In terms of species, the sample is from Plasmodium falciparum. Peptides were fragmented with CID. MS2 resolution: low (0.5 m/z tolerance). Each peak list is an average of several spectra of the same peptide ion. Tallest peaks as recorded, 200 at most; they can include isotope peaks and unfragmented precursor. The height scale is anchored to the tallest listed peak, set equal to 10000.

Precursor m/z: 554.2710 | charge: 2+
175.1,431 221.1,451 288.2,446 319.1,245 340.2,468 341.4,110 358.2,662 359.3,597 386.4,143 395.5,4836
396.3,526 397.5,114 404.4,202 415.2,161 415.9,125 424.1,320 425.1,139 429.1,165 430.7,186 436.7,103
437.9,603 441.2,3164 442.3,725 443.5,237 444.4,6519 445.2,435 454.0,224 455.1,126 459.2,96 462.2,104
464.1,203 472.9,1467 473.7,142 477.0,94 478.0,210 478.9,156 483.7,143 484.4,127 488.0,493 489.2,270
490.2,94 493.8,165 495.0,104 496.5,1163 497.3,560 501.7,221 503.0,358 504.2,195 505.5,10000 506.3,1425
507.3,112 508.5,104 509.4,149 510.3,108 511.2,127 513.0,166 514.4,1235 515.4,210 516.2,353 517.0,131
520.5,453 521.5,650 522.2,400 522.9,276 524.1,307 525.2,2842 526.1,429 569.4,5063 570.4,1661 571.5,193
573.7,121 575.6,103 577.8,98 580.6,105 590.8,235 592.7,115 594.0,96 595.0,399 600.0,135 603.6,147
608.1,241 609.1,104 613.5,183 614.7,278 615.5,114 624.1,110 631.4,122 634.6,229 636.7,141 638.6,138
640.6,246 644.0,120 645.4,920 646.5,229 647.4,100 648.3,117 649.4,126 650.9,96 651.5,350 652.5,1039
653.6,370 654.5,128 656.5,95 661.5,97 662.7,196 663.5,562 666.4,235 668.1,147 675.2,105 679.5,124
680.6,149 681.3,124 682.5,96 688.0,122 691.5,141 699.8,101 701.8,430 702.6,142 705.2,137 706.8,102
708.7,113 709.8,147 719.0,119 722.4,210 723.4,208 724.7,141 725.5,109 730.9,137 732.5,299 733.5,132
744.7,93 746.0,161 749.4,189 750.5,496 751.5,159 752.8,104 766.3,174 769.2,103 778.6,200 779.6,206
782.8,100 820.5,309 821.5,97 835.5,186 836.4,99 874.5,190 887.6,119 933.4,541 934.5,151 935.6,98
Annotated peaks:
* 175.1 = y1 +R
* 288.2 = y2 +I
* 359.3 = y3 +A
* 569.4 = y5 +PL
* 750.5 = y6 +T[Phospho]
* 444.4 = y7++ +H
* 472.9 = y8++ +G
* 221.1 = b2 +YG
* 358.2 = b3 +H
* 820.5 = b7
* 933.4 = b8 +I
* 652.5 = y6-H3PO4
* 732.5 = y6-H2O
* 395.5 = y7-H3PO4++
* 340.2 = b3-H2O
* 441.2 = b4-H3PO4
* 651.5 = b6-H3PO4
* 722.4 = b7-H3PO4
* 505.5 = p-H3PO4++
* 442.3 = b4-H3PO4 13C
* 570.4 = y5 13C
* 653.6 = y6-H3PO4 13C
* 733.5 = y6-H2O 13C
* 751.5 = y6 13C
* 821.5 = b7 13C
* 934.5 = b8 13C
Candidate sequences:
* YGHT[Phospho]PLAIR | high, 99%
Mods: phosphorylation on T4; Formula: C47H75N14O15P; Monoisotopic mass: 1106.5274 Da; Share of listed intensity explained: 57%